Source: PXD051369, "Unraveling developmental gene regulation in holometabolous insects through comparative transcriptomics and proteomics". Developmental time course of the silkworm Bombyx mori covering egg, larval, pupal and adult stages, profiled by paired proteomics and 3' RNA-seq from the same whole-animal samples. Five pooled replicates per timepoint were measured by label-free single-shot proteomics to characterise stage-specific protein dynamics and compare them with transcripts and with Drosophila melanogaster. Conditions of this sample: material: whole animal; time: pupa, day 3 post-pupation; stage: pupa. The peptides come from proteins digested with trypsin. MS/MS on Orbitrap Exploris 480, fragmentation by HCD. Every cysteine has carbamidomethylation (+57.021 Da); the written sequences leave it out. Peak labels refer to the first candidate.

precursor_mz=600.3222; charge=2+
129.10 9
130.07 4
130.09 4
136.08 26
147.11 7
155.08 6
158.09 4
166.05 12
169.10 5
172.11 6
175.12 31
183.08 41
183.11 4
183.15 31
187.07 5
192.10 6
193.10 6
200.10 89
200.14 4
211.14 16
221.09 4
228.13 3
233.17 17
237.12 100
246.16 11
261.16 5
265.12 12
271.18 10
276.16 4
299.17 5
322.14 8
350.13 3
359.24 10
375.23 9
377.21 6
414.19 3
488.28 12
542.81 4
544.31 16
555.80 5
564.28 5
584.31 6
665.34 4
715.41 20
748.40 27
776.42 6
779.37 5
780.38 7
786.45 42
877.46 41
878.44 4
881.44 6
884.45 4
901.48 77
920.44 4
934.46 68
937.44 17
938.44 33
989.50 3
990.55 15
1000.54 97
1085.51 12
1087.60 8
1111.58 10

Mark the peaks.
158.09 (y1-NH3) | 172.11 (a2) | 175.12 (y1) | 183.08 (b2-NH3) | 187.07 (int DA) | 200.10 (b2) | 228.13 (int QV) | 246.16 (y2) | 299.17 (b3) | 359.24 (y3) | 488.28 (y4) | 555.80 (y10-H2O++) | 715.41 (y6) | 786.45 (y7) | 884.45 (y8-NH3) | 901.48 (y8) | 1000.54 (y9) | 1111.58 (y10-NH3)

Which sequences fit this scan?
1. AQVDANLELAR, 0.99
Probably co-isolated: IPITSNSIVEK (2+, m/z 600.85): 147.11 (y1) | 211.14 (b2) | 276.16 (y2) | 776.42 (y7) | 877.46 (y8) | 990.55 (y9) | 1087.60 (y10)